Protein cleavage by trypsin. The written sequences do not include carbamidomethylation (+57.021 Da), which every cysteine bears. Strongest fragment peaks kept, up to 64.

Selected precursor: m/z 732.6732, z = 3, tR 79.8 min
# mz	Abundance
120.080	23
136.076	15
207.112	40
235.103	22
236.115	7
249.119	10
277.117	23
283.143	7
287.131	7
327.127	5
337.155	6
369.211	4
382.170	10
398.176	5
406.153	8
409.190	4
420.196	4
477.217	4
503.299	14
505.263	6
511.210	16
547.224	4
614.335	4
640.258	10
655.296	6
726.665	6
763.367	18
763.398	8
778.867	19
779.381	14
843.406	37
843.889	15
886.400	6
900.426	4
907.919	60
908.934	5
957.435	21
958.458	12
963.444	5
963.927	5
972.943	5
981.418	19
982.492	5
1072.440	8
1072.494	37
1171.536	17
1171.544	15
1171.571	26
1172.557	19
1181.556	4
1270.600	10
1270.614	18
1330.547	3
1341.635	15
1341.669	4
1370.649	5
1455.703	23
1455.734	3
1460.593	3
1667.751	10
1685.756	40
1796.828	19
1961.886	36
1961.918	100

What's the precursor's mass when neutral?
The neutral mass is 2194.998 Da, from (m/z − 1.00728) × 3.

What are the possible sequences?
- AYFEETNAVVDGHMESLQR - 99%

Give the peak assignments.
120.080 (imm(F)) | 136.076 (imm(Y)) | 207.112 (a2+) | 277.117 (int FE) | 287.131 (int TNA) | 382.170 (b3+) | 503.299 (y4+) | 511.210 (b4+) | 614.335 (y5-H2O+) | 640.258 (b5+) | 726.665 (parent-H2O+++) | 763.367 (y6+) | 778.867 (y14++) | 843.406 (y15++) | 900.426 (y7+) | 907.919 (y16++) | 972.943 (y17-NH3++) | 1072.494 (y9+) | 1171.544 (y10+) | 1172.557 (y10+ iso1) | 1270.614 (y11+) | 1341.669 (y12+) | 1455.703 (y13+) | 1667.751 (y15-H2O+) | 1796.828 (y16-H2O+) | 1961.918 (y17+)

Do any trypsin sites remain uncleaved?
No site was missed.